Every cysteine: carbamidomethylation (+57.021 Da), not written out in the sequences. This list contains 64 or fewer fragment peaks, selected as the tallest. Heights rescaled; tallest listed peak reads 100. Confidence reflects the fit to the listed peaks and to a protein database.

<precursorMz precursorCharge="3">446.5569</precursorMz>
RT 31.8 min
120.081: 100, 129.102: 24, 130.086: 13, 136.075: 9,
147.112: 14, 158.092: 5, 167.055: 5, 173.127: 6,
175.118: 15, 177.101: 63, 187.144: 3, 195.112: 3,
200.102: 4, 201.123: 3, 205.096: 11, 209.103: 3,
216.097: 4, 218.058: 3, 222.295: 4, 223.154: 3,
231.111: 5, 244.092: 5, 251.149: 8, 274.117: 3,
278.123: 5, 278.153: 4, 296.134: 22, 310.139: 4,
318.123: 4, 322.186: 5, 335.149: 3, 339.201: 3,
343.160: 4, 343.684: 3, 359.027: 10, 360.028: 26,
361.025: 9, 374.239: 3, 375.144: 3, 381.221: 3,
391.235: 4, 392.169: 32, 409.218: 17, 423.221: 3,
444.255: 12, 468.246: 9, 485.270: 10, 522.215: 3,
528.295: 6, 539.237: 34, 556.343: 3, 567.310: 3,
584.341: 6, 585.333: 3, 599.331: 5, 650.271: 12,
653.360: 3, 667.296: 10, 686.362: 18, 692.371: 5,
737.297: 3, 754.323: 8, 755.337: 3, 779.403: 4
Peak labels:
- y1, 175.118
- y2, 335.149
- y3, 392.169
- y4, 539.237
- y5, 667.296
- y6, 754.323
- b4, 485.270
- b5, 584.341
- y1-NH3, 158.092
- y2-NH3, 318.123
- y3-NH3, 375.144
- y4-NH3, 522.215
- y5-NH3, 650.271
- y6-NH3, 737.297
- b3-H2O, 339.201
- b4-NH3, 468.246
- b5-NH3, 567.310
- b6-H2O, 653.360
- a5, 556.343
- internal FG-CO, 177.101
- internal FG, 205.096
- internal SQ, 216.097
- internal GC, 218.058
- internal DQ, 244.092
- internal DQV, 343.160
- immonium F, 120.081
Shortlist:
  KLDQVSQFGCR (confidence 0.99)
Theoretical neutral mass: 1336.6558 Da; Precursor error: -5.1 ppm; Intensity explained: 56%; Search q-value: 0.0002; Protein's organism: Mus musculus; Observed mass: 1336.649 Da; Order not shown by the fragments: K1-Q4

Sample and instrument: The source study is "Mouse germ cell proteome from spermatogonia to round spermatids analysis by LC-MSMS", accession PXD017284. Species sampled: Mus musculus. Conditions of this sample: material: male germ cells; fraction: fraction 4. The protease used was trypsin. Fragment spectra were generated by HCD and measured on Q Exactive HF.